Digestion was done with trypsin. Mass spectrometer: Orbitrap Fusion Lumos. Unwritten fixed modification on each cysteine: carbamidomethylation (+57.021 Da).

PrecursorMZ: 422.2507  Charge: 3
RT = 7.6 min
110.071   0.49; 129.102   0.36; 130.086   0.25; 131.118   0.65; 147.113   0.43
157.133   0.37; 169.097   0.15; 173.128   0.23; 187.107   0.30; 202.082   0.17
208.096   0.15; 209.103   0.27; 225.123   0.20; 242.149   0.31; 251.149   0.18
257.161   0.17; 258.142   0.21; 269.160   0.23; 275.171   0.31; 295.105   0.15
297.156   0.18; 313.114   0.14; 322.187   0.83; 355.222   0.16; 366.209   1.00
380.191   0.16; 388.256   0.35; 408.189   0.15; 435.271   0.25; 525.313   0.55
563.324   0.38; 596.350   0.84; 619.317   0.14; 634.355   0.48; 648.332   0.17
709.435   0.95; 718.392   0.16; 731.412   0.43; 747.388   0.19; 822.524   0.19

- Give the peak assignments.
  {"147.11": "y1", "275.17": "y2", "388.26": "y3", "525.31": "y4", "596.35": "y5", "709.44": "y6", "355.22": "y6^2", "822.52": "y7", "242.15": "b2", "129.10": "y1-H2O", "130.09": "y1-NH3", "257.16": "y2-H2O", "258.14": "y2-NH3", "225.12": "b2-NH3", "202.08": "GGS internal", "322.19": "LAH internal", "435.27": "ILAH internal", "110.07": "immonium H"}

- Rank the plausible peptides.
  LQGGSILAHIQK, probability 0.99

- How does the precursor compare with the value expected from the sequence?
  Against the calculated m/z of 422.2506, the error is +0.3 ppm.

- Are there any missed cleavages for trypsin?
  Zero.

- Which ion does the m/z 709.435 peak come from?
  It is y6 at m/z 709.435: the last 6 residues (LAHIQK), charge 1+.

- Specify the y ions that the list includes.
  y1, y2, y3, y4, y5, y6 and y7.